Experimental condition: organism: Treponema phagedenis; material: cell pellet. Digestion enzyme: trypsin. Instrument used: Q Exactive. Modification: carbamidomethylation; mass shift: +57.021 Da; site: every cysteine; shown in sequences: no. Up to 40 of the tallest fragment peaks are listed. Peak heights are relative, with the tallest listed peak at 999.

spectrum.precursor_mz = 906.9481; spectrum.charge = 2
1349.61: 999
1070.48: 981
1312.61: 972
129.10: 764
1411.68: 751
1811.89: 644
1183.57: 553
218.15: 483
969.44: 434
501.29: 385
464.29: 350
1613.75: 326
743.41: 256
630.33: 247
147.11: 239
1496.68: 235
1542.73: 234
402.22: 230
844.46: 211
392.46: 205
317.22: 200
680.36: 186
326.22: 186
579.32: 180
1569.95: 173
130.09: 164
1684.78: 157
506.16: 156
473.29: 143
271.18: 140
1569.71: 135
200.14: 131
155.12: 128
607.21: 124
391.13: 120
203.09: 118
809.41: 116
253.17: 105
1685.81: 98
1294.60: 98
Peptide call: KAAMVELTCETDFVAK 99%
Theoretical neutral mass: 1811.8798 Da; Share of listed intensity explained: 86%; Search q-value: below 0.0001; Residues whose order the peaks leave open: none
Annotation:
129.10	y_1-18
130.09	y_1-17
147.11	y_1
200.14	b_2
203.09	internal-AM
218.15	y_2
253.17	b_3-18
271.18	b_3
317.22	y_3
391.13	internal-TCE
402.22	b_4
464.29	y_4
473.29	a_5
501.29	b_5
506.16	internal-CETD
579.32	y_5
630.33	b_6
680.36	y_6
743.41	b_7
809.41	y_7
844.46	b_8
969.44	y_8
1070.48	y_9
1183.57	y_10
1294.60	y_11-18
1312.61	y_11
1349.61	b_12
1411.68	y_12
1496.68	b_13
1542.73	y_13
1613.75	y_14
1684.78	y_15